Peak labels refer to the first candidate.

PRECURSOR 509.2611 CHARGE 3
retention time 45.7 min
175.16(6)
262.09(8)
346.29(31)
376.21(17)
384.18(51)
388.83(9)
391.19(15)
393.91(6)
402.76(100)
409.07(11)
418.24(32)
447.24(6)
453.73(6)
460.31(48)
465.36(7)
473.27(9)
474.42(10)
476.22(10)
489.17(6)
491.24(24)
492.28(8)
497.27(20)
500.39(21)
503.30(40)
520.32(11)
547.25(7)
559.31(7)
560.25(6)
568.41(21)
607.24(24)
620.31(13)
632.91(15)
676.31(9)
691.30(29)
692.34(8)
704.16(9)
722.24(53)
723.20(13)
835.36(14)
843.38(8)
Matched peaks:
- 175.16: y1
- 262.09: y2
- 346.29: b4^2
- 391.19: y3
- 393.91: b5-18^2
- 402.76: b5^2
- 418.24: y7^2
- 453.73: y8^2
- 460.31: b6^2
- 473.27: b2
- 503.30: parent-18^3
- 520.32: y4
- 559.31: b8-18^2
- 568.41: b8^2
- 607.24: y5
- 620.31: b3
- 632.91: b9^2
- 676.31: b10^2
- 691.30: b4
- 692.34: b4+i
- 722.24: y6
- 723.20: y6+i
- 835.36: y7
Sequence: K(+229.16)DFALDSEESR [moderate] / (+229.16)-KDFALDSEESR [very weak]
From protein: CCR4-NOT transcription complex subunit 1 (CNOT1, A5YKK6)
Protein positions: 1426-1436
Taxon: Homo sapiens
Neutral mass: 1524.761 Da

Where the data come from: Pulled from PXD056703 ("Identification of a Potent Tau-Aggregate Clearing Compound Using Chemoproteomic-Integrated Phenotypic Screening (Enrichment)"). The sample is from Homo sapiens. Sample conditions: strain: SH-SY5Y; material: cell lysate; extract: streptavidin enrichment of probe-labelled proteins. Cleavage enzyme: trypsin. Run on Orbitrap Fusion Lumos, fragmented with CID. Fragment m/z values are accurate only to about 0.5.